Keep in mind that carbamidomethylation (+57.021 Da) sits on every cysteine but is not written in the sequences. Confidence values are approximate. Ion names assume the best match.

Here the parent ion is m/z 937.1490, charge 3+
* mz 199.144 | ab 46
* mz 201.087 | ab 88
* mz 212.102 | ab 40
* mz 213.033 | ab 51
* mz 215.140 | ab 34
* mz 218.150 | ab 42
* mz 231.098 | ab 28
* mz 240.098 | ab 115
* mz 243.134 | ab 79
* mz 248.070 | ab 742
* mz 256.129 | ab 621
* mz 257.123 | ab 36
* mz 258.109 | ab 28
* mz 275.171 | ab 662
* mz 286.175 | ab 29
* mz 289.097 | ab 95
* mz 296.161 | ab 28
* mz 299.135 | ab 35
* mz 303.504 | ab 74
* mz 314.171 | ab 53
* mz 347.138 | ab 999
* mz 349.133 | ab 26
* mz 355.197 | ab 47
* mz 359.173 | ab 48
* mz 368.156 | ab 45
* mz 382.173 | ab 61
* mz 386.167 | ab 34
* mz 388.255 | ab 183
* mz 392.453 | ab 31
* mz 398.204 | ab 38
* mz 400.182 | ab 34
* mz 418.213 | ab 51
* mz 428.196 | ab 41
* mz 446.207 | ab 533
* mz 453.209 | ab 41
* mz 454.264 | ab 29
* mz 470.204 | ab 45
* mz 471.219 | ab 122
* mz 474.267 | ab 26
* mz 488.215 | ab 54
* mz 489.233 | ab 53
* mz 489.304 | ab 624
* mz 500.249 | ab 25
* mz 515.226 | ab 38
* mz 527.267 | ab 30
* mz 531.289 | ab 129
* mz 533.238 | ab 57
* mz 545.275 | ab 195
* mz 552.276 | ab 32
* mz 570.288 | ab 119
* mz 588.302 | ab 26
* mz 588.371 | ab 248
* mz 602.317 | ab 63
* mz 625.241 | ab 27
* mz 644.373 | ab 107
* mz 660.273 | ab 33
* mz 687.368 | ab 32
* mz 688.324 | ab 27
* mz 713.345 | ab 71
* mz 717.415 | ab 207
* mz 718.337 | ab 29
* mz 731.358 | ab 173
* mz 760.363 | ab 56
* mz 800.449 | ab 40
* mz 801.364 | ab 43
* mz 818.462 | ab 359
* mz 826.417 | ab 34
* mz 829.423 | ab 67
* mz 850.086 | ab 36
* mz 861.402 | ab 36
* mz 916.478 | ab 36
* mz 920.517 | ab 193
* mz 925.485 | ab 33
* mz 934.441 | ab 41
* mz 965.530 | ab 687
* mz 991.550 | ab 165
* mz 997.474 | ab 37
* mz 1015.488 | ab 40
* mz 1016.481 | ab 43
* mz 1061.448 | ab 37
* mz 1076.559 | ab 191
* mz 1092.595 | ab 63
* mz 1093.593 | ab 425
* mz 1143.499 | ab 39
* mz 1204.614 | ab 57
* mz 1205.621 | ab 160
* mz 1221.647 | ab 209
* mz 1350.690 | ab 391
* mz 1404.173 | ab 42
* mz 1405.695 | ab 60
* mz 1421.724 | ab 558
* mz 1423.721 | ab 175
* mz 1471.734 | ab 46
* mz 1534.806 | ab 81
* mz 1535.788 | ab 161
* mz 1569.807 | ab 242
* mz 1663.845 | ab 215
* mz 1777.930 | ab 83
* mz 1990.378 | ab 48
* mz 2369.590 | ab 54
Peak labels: 218.15 y2 +AK | 275.17 y3 +G | 388.26 y4 +I | 489.30 y5 +T | 588.37 y6 +V | 717.42 y7 +E | 818.46 y8 +T | 965.53 y9 +F | 1093.59 y10 +Q | 1221.65 y11 +Q | 1350.69 y12 +E | 1421.72 y13 +A | 1534.81 y14 +I | 1663.85 y15 +E | 248.07 b2 +SC | 347.14 b3 +V | 446.21 b4 +V | 545.28 b5 +V | 760.36 b8 +SGA | 286.18 y6-NH3^2 | 800.45 y8-H2O | 474.27 y9-H2O^2 | 1076.56 y10-NH3 | 1204.61 y11-NH3 | 602.32 y11-H2O^2 | 428.20 b4-H2O | 527.27 b5-H2O | 1015.49 b11-H2O | 418.21 a4 | 199.14 internal VV | 201.09 internal AE | 215.14 internal TI | 231.10 internal TE | 240.10 internal EQ-H2O | 243.13 internal IE | 257.12 internal QQ | 258.11 internal EQ | 296.16 internal AIE-H2O | 314.17 internal AIE | 359.17 internal CVV | 368.16 internal EQQ-H2O | 386.17 internal EQQ | 533.24 internal EQQF
Peptide call: SCVVVSGATTAIEIAEQQFTEVTIGAK - near certain, 99%
Modifications: only the fixed ones
Chemical formula: C121H201N31O43S
Precursor neutral mass: 2808.425 Da
Residues the ladder does not order: S1-C2, S6-A8, T9-I12, A26-K27

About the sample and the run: Sampled organism(s): Schistosoma mansoni. Experimental condition: material: esophageal fragment; time: adult, 45 days after mouse infection. The protein sample was treated with trypsin for digestion.